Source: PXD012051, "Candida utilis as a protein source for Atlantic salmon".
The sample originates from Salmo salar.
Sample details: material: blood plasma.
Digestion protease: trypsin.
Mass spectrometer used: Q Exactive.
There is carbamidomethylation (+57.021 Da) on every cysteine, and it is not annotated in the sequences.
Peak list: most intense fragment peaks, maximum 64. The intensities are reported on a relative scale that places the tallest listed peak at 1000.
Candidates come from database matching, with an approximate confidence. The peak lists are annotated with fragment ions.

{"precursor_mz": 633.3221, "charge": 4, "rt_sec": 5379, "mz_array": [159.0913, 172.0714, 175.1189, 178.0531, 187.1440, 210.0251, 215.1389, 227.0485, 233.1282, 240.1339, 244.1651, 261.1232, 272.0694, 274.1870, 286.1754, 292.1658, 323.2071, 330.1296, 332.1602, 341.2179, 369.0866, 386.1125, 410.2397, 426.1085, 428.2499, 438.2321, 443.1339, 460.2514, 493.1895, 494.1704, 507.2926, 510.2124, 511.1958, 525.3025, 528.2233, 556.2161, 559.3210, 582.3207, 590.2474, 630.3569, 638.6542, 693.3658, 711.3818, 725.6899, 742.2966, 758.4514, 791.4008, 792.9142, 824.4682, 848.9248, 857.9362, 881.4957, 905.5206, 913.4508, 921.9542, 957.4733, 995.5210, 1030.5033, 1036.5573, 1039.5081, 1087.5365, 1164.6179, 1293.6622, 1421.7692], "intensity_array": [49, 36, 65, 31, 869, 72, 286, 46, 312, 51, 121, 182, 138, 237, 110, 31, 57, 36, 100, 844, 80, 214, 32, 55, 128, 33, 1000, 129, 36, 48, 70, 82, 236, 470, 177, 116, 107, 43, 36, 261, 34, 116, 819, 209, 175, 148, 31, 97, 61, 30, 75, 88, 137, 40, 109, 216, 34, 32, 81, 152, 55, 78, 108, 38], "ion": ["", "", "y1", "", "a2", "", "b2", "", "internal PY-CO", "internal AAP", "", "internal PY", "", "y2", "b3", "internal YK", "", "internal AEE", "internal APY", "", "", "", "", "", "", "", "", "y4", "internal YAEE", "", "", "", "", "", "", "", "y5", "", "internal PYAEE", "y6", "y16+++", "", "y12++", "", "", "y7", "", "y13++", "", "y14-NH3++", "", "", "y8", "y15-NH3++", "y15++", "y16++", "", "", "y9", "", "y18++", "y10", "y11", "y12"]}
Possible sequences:
1. TLAAPYAEEYKEQMFKAVGEVR | 99%
PTMs: none | Theoretical neutral mass: 2529.2574 Da | Matched intensity: 48% | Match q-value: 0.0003 | Measured neutral mass: 2529.259 Da | Order not shown by the fragments: T1-L2, P5-Y6, G19-E20